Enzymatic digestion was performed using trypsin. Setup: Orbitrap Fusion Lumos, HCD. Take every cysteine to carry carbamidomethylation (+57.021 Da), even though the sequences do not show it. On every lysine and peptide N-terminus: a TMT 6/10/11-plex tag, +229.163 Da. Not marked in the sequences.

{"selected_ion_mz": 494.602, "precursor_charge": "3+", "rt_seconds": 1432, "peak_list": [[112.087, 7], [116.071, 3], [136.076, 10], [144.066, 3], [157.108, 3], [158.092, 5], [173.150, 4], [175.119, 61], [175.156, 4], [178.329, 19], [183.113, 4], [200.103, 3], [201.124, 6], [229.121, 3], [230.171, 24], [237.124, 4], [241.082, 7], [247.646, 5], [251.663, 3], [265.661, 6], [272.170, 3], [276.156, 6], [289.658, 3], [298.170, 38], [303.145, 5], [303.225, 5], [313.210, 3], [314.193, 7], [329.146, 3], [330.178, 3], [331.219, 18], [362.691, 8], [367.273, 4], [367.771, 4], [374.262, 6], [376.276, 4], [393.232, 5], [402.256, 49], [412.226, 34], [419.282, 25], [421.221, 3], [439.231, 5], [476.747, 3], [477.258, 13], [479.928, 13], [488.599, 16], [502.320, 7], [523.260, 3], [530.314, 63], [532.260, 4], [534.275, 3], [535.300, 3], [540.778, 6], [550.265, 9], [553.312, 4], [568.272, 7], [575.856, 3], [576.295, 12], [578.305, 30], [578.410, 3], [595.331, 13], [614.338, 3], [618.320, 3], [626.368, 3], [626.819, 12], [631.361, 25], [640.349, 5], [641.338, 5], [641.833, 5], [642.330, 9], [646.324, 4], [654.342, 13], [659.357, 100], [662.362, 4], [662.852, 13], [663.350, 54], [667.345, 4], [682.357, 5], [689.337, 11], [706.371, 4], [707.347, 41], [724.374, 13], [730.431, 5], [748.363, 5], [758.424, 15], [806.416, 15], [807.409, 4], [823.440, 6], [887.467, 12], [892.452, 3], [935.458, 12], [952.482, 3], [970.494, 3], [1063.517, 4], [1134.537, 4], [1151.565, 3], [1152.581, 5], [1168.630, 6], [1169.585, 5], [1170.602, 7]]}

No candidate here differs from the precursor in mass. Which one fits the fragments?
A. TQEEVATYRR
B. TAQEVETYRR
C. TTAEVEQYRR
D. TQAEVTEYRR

(B)
How many b and y ions match? 9 for A, 19 for B, 6 for C and 15 for D.

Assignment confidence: very strong
Explained peaks: 175.12: y1+ +R, 247.65: y3++ +YR, 595.33: y4+ +T, 298.17: y4++, 724.37: y5+ +E, 362.69: y5++, 823.44: y6+ +V, 412.23: y6++, 952.48: y7+ +E, 476.75: y7++, 540.78: y8++ +Q, 576.30: y9++ +A, 331.22: b1+ +T, 402.26: b2+ +A, 530.31: b3+ +Q, 659.36: b4+ +E, 758.42: b5+ +V, 887.47: b6+ +E, 654.34: b9++ +TYR, 157.11: y1-H2O+, 158.09: y1-NH3+, 313.21: y2-H2O+, 314.19: y2-NH3+, 477.26: y3-NH3+, 578.31: y4-NH3+, 289.66: y4-NH3++, 706.37: y5-H2O+, 707.35: y5-NH3+, 806.42: y6-NH3+, 935.46: y7-NH3+, 1063.52: y8-NH3+, 532.26: y8-NH3++, 642.33: b4-NH3+, 303.23: a1+, 374.26: a2+, 502.32: a3+, 631.36: a4+, 730.43: a5+, 488.60: prec-H2O+++, 200.10: int. AQ, 329.15: int. AQE, 421.22: int. TYR, 550.27: int. ETYR, 112.09: R-NH3 immonium, 136.08: Y immonium, 230.17: cleaved tag